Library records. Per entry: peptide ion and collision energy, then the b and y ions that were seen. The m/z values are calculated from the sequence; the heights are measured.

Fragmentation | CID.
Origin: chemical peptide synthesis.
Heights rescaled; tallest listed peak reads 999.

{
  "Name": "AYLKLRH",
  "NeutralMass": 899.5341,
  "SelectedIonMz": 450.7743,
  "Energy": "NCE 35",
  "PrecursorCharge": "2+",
  "peak_list": [[156.077, 296, "y1+"], [235.108, 592, "b2+"], [277.182, 111, "y4++"], [295.189, 37, "b5++"], [312.178, 185, "y2+"], [333.724, 999, "y5++"], [348.192, 148, "b3+"], [373.240, 111, "b6++"], [415.256, 407, "y6++"], [425.262, 888, "y3+"], [553.357, 851, "y4+"], [589.371, 111, "b5+"], [666.441, 592, "y5+"], [745.472, 592, "b6+"]]
}

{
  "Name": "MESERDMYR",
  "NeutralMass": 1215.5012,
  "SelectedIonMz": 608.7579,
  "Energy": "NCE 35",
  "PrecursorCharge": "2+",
  "peak_list": [[175.119, 40, "y1+"], [261.090, 50, "b2+"], [338.182, 50, "y2+"], [348.122, 20, "b3+"], [370.679, 300, "y5++"], [435.200, 30, "y6++"], [469.223, 799, "y3+"], [478.716, 999, "y7++"], [543.238, 40, "y8++"], [584.250, 140, "y4+"], [633.266, 50, "b5+"], [740.351, 20, "y5+"], [748.293, 769, "b6+"], [879.333, 100, "b7+"], [1042.397, 210, "b8+"]]
}

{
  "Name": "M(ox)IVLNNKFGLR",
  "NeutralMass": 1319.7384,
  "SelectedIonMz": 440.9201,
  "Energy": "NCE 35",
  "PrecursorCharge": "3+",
  "peak_list": [[246.650, 22, "y4++"], [261.127, 111, "b2+"], [345.224, 89, "y3+"], [360.195, 111, "b3+"], [367.719, 44, "y6++"], [424.741, 155, "y7++"], [481.283, 377, "y8++"], [492.293, 178, "y4+"], [530.817, 999, "y9++"], [587.322, 178, "b5+"]]
}

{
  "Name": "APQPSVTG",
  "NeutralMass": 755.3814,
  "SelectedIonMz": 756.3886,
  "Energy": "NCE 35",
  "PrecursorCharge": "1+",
  "peak_list": [[276.155, 20, "y3+"], [297.156, 60, "b3+"], [394.208, 30, "b4+"], [460.240, 999, "y5+"], [481.241, 50, "b5+"], [580.309, 619, "b6+"], [588.299, 170, "y6+"], [681.357, 220, "b7+"], [685.352, 80, "y7+"]]
}

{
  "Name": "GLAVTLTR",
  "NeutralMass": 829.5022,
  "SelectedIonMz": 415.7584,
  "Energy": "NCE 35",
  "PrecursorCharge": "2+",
  "peak_list": [[171.113, 285, "b2+"], [175.119, 619, "y1+"], [242.150, 309, "b3+"], [276.167, 357, "y2+"], [295.187, 24, "y5++"], [330.706, 214, "y6++"], [341.218, 571, "b4+"], [387.248, 404, "y7++"], [389.251, 999, "y3+"], [442.266, 452, "b5+"], [490.298, 999, "y4+"], [555.350, 214, "b6+"], [589.367, 428, "y5+"], [656.398, 71, "b7+"], [660.404, 642, "y6+"]]
}

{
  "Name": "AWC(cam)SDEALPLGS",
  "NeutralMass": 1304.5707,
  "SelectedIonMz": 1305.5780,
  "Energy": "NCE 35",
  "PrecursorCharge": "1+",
  "peak_list": [[486.292, 30, "y5+"], [620.213, 30, "b5+"], [686.372, 30, "y7+"], [749.256, 20, "b6+"], [820.293, 100, "b7+"], [888.431, 90, "y9+"], [933.377, 999, "b8+"], [1030.430, 30, "b9+"], [1143.514, 180, "b10+"], [1200.535, 140, "b11+"]]
}

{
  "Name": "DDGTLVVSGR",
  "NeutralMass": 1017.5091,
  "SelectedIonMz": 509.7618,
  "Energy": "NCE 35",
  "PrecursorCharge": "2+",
  "peak_list": [[175.119, 27, "y1+"], [231.061, 68, "b2+"], [232.140, 164, "y2+"], [288.083, 27, "b3+"], [319.172, 534, "y3+"], [389.130, 370, "b4+"], [394.735, 27, "y8++"], [418.241, 999, "y4+"], [452.248, 41, "y9++"], [502.214, 329, "b5+"], [517.309, 835, "y5+"], [601.283, 657, "b6+"], [630.393, 616, "y6+"], [700.351, 315, "b7+"], [731.441, 41, "y7+"], [787.383, 150, "b8+"], [788.462, 205, "y8+"]]
}